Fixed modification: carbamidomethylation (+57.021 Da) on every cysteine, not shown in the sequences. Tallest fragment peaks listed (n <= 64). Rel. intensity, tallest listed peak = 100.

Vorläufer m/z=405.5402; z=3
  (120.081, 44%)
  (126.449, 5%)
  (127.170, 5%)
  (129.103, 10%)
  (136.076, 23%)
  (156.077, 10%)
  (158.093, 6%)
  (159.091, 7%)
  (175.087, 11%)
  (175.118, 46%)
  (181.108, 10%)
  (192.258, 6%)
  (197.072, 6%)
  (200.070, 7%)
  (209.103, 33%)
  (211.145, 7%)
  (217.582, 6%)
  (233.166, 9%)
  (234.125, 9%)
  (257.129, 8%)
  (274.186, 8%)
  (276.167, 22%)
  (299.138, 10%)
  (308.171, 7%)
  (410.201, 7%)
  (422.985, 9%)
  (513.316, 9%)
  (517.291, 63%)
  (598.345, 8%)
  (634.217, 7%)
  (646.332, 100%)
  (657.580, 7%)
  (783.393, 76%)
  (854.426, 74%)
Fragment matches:
175.12: y1
274.19: y2
517.29: y4
646.33: y5
783.39: y6
854.43: y7
158.09: y1-NH3
234.13: a2
181.11: AH-CO internal
209.10: AH internal
308.17: VAH internal
120.08: F immonium
159.09: W immonium
Interpretation: NFVAHEGWVR (high)
Monoisotopic mass: 1213.5992 Da
Precursor mass error: -0.4 ppm
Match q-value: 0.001

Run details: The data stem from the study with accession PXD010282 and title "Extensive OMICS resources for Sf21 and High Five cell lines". Species in the dataset: Spodoptera frugiperda and Trichoplusia ni. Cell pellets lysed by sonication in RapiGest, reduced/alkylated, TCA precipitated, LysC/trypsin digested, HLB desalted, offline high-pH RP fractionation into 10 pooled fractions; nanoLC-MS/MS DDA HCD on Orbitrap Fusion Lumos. Sample details: strain: High Five; material: cells; extract: tryptic peptides, high pH reversed-phase prefractionated; method: MaxQuant Andromeda peak list, HCD FTMS. enzyme=trypsin. These are deconvoluted peaks, so an ion of higher charge, the precursor included, can appear at its 1+ m/z.